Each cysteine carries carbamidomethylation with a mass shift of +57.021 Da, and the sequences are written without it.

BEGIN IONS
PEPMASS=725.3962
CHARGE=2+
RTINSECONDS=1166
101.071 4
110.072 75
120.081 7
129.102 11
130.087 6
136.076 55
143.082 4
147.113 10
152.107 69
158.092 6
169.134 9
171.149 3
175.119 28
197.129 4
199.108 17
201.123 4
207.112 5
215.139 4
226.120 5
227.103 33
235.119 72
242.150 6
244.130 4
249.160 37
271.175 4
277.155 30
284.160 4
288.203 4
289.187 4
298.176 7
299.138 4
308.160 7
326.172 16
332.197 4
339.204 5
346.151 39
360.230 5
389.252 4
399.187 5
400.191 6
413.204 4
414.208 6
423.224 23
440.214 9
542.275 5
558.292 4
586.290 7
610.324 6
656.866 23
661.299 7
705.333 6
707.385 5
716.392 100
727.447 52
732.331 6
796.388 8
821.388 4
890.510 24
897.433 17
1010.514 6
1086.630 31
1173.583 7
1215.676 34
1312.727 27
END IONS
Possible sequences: {"HPEK[Crotonyl]YPQLTIR": "99%"}
Modifications: crotonylation on K4
Calculated mass: 1448.7776 Da
Mass error: +0.2 ppm
Intensity explained: 70%
Source protein: Autonomous glycyl radical cofactor (grcA, P68067)
Position in protein: 89-99
Taxon: Escherichia coli
Measured neutral mass: 1448.778 Da
Peak annotations: 716.392 is p-H2O 2+ | 110.072 is Imm-H | 235.119 is b2 | 136.076 is Imm-Y | 727.447 is y6 | 346.151 is b3-H2O | 1215.676 is y9 | 227.103 is internal PE | 1086.630 is y8 | 175.119 is y1 | 1312.727 is y10 | 890.510 is y7 | 423.224 is internal PEK[Crotonyl] | 656.866 is y10 2+ | 199.108 is internal PE-CO | 326.172 is internal EK[Crotonyl] | 298.176 is internal EK[Crotonyl]-CO | 586.290 is internal PEK[Crotonyl]Y | 308.160 is internal EK[Crotonyl]-H2O | 705.333 is b5-H2O | 242.150 is internal QL | 158.092 is y1-NH3 | 542.275 is b4-H2O | 226.120 is internal PQ | 339.204 is internal PQL | 215.139 is internal LT | 389.252 is y3 | 197.129 is internal LT-H2O | 101.071 is Imm-Q | 288.203 is y2 | 271.175 is y2-NH3

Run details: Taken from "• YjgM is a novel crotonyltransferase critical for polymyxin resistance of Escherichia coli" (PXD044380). This one is from Escherichia coli. Recorded for this sample: material: whole-cell protein; genotype: wild type; extract: crotonyl-lysine peptide enrichment. Digestion enzyme: trypsin. The mass spectrometer used was Q Exactive, with HCD as the fragmentation method.